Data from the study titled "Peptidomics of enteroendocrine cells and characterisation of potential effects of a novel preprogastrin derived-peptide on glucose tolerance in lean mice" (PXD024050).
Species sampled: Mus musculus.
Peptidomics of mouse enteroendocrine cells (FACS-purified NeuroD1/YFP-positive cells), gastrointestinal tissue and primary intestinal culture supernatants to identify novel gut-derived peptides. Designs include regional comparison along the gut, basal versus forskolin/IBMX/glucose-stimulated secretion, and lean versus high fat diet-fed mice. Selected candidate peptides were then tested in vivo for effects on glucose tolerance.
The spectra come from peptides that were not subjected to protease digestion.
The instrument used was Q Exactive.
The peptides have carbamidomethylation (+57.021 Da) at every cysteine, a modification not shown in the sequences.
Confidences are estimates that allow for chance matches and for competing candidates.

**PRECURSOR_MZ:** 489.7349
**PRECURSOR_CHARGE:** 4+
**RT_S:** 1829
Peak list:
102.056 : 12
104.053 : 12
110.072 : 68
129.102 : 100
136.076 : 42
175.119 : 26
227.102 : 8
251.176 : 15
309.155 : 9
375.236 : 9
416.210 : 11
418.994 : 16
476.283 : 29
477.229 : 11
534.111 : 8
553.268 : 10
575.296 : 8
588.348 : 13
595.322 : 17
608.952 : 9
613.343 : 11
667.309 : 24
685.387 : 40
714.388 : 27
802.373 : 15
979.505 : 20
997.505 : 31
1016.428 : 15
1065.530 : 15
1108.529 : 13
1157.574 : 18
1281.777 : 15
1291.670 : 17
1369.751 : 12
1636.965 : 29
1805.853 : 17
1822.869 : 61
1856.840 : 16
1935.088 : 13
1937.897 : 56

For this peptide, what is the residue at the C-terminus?
R = arginine.

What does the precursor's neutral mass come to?
Mass (neutral) 1954.910 Da, computed as (m/z − 1.00728) × 4.

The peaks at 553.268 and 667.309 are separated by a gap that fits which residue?
For a gap of 114.041, the match is asparagine (N), with residue mass 114.043.

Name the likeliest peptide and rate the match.
VCRHNYEGPETHTSLR
Certainty: 0.99
Other contenders: none close

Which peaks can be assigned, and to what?
* 102.056 = imm. E
* 110.072 = imm. H
* 136.076 = imm. Y
* 175.119 = y1
* 227.102 = int(PE)
* 375.236 = y3
* 416.210 = b3
* 476.283 = y4
* 553.268 = b4
* 595.322 = y5-H2O
* 613.343 = y5
* 667.309 = b5
* 714.388 = y6
* 979.505 = y9-H2O
* 997.505 = y9
* 1016.428 = b8
* 1108.529 = y10-H2O
* 1856.840 = y15

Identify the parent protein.
H-2 class II histocompatibility antigen, A beta chain (H2-Ab1, P14483), residues 105 to 120; number of other genes with the same peptide: 6.

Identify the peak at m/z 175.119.
The ion observed at m/z 175.119 is y1. It represents the last residue (R), charge 1+.